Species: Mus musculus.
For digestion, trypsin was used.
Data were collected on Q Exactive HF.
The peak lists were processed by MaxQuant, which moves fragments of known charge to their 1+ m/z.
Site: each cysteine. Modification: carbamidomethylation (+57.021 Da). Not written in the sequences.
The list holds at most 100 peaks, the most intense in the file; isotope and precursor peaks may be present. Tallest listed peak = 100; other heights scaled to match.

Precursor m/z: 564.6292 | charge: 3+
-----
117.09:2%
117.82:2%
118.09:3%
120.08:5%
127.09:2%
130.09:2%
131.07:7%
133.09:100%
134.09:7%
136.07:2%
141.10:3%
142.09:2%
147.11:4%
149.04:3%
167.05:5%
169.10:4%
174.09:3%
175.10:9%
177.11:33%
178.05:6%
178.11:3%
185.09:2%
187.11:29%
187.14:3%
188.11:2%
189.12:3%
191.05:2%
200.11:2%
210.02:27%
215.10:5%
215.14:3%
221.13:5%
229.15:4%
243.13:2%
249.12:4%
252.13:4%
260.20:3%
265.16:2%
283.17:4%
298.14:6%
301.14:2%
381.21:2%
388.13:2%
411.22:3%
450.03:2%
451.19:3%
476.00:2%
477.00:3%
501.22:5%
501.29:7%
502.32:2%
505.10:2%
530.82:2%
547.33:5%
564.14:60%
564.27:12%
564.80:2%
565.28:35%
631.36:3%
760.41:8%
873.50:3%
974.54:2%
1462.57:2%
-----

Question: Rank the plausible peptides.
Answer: DVTFSPATIEEELIK, probability 0.99

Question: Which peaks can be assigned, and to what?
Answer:
mz,ion
187.11,a2+
760.41,y6+
298.14,b3-H2O+
215.10,b2+
120.08,F immonium
501.22,int. IEEE
147.11,y1+
187.14,y3++
260.20,y2+
631.36,y5+
873.50,y7+
388.13,int. EEE
130.09,y1-NH3+
974.54,y8+
188.11,a2+ iso1
502.32,y4+